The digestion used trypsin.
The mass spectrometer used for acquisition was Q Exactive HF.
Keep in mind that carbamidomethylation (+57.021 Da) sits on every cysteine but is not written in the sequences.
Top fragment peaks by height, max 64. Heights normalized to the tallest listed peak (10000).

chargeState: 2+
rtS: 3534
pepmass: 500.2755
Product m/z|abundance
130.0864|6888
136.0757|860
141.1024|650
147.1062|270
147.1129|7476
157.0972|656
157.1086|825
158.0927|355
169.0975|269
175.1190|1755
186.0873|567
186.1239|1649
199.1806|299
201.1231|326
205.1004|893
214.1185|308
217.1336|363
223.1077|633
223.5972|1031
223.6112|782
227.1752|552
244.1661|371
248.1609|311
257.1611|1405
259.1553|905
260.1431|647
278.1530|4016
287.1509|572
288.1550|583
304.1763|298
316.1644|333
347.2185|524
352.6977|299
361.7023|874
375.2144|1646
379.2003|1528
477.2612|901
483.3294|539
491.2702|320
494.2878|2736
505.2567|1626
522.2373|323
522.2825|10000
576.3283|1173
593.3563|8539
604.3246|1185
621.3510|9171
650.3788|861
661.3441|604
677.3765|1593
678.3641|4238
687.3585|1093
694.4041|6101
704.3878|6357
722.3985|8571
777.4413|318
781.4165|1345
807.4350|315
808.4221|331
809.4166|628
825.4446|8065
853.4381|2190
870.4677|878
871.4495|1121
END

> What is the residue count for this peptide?
8 residues long.

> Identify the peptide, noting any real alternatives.
RFAFVTMK
How sure: 0.99
Not ruled out: -

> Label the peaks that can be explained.
130.0864 y1-NH3; 147.1129 y1; 201.1231 int(VT); 260.1431 y2-H2O; 278.1530 y2; 287.1509 b2-NH3; 304.1763 b2; 347.2185 a3; 352.6977 b6-H2O 2+; 361.7023 b6 2+; 375.2144 b3; 379.2003 y3; 491.2702 precursor-H2O 2+; 494.2878 a4; 505.2567 b4-NH3; 522.2825 b4; 593.3563 a5; 604.3246 b5-NH3; 621.3510 b5; 678.3641 y6-H2O; 694.4041 a6; 704.3878 b6-H2O; 722.3985 b6; 825.4446 a7; 853.4381 b7

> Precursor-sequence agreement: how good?
Calc. m/z 500.2759, error -0.7 ppm.